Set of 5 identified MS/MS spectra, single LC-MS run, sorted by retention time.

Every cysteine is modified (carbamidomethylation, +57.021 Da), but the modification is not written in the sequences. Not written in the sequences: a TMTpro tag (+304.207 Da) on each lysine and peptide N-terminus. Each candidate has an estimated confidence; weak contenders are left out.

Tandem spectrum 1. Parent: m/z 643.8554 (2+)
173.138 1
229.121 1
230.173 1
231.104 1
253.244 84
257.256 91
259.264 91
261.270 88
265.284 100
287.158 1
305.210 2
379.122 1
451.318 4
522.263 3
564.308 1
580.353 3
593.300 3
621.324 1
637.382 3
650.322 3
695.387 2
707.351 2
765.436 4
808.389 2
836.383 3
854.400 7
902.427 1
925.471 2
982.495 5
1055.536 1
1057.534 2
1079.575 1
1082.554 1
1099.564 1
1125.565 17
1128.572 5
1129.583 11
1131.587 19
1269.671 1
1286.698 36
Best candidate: GCAGGEK 90%
Molecular formula: C41[13C]14H93N11[15N]4O17S; Measured neutral mass: 1285.696 Da; Order not shown by the fragments: none
Fragment ions:
  451.318 y1
  580.353 y2
  637.382 y3
  765.436 y5
  925.471 y6
  522.263 b2
  593.300 b3
  650.322 b4
  707.351 b5
  836.383 b6
  808.389 a6
  1286.698 prec
  305.210 intact tag

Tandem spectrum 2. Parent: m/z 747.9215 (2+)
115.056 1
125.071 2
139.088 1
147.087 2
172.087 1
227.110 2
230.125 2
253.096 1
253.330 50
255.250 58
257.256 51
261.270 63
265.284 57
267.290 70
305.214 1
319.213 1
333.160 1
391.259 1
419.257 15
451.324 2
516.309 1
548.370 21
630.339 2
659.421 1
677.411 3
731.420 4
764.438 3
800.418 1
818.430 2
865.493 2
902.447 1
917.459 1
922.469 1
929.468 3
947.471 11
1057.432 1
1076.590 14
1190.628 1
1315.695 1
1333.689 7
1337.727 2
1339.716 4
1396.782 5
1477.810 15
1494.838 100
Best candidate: NPNTSEPK 90%
Molecular formula: C52[13C]14H109N13[15N]4O21; Measured neutral mass: 1493.828 Da; Order not shown by the fragments: none
Fragment ions:
  451.324 y1
  548.370 y2
  677.411 y3
  764.438 y4
  865.493 y5
  1076.590 y7
  419.257 b1
  516.309 b2
  818.430 b5
  947.471 b6
  800.418 b5-H2O
  929.468 b6-H2O
  391.259 a1
  1494.838 prec
  305.214 intact tag

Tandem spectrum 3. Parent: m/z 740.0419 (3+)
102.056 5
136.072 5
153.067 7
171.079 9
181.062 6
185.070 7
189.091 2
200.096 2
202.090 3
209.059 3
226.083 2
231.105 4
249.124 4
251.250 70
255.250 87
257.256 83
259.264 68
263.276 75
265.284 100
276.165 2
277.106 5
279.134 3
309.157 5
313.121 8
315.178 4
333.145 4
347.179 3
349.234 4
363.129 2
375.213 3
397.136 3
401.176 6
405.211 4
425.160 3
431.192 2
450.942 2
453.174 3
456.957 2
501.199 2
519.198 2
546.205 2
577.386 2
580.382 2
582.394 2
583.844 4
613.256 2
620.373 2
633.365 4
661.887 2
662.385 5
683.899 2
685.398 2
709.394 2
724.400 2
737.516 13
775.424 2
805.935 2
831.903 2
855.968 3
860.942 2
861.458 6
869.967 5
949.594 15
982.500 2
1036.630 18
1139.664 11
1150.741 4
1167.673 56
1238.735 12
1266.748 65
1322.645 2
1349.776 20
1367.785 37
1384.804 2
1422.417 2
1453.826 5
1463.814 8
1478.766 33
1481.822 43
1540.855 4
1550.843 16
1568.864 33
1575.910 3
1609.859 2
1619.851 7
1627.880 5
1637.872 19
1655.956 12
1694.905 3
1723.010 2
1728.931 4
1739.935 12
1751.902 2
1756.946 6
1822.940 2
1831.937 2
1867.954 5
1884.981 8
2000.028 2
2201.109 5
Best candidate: KPDSMVTNSSTENEA 99%
Molecular formula: C79[13C]14H154N20[15N]4O35S; Measured neutral mass: 2217.104 Da; Order not shown by the fragments: P2-D3, S10-T11, E14-A15
Fragment ions:
  333.145 y3
  737.516 b1
  949.594 b3
  1036.630 b4
  1167.673 b5
  1266.748 b6
  1367.785 b7
  1481.822 b8
  1568.864 b9
  1756.946 b11
  2000.028 b13
  546.205 y5-NH3
  1349.776 b7-H2O
  1463.814 b8-H2O
  1550.843 b9-H2O
  1637.872 b10-H2O
  1739.935 b11-NH3
  869.967 b11-H2O(2+)
  1867.954 b12-H2O
  1453.826 a8
  102.056 imm. E

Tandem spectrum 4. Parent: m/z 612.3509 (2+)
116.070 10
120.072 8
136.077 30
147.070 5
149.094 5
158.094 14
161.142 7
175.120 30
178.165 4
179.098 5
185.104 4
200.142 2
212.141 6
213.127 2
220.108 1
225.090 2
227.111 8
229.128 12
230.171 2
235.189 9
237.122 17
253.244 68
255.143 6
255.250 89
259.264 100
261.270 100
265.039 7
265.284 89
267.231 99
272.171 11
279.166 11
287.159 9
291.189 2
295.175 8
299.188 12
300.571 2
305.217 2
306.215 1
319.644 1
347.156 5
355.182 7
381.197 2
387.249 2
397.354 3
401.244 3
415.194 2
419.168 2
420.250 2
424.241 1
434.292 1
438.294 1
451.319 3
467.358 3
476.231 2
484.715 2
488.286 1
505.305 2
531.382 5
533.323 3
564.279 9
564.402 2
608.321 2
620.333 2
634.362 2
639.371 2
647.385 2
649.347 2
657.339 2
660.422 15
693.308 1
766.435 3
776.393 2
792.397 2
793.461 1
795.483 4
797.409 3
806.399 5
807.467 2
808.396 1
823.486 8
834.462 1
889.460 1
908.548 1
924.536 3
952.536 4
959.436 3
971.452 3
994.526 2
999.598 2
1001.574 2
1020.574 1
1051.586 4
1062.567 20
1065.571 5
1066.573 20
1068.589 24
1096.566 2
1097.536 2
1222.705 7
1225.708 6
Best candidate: LLEYEPR 90%
Molecular formula: C50[13C]7H91N11[15N]2O16; From protein: Vacuolar protein sorting-associated protein 16 homolog (Vps16, G3H445); Location: 538-544; Measured neutral mass: 1222.687 Da; Order not shown by the fragments: none
Fragment ions:
  175.120 y1
  272.171 y2
  564.279 y4
  693.308 y5
  806.399 y6
  531.382 b2
  660.422 b3
  823.486 b4
  952.536 b5
  158.094 y1-NH3
  255.143 y2-NH3
  924.536 a5
  136.077 imm. Y

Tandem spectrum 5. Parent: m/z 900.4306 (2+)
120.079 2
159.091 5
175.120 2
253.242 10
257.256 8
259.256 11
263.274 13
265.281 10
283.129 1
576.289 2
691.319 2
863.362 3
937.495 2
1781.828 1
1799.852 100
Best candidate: EQFLDGDDWTNR 90%
Molecular formula: C72[13C]7H115N19[15N]2O27; Measured neutral mass: 1798.847 Da; Order not shown by the fragments: E1-D5, G6-D7, W9-N11
Fragment ions:
  175.120 y1
  576.289 y4
  691.319 y5
  863.362 y7
  937.495 b5
  1799.852 prec
  120.079 imm. F
  159.091 imm. W

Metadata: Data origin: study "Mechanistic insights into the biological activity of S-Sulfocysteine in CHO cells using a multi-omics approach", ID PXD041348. Material from Cricetulus griseus was analysed. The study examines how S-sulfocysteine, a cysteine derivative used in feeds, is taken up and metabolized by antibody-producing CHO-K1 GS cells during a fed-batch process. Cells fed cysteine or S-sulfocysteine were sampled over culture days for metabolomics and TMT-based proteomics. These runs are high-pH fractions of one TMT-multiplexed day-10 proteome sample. The sample: run type: fraction series; strain: CHO-K1 GS; material: cells; extract: tryptic peptides, high pH reversed-phase fraction; fraction: fraction 2. Enzyme used for proteolysis: trypsin. Mass spectrometer: timsTOF Pro.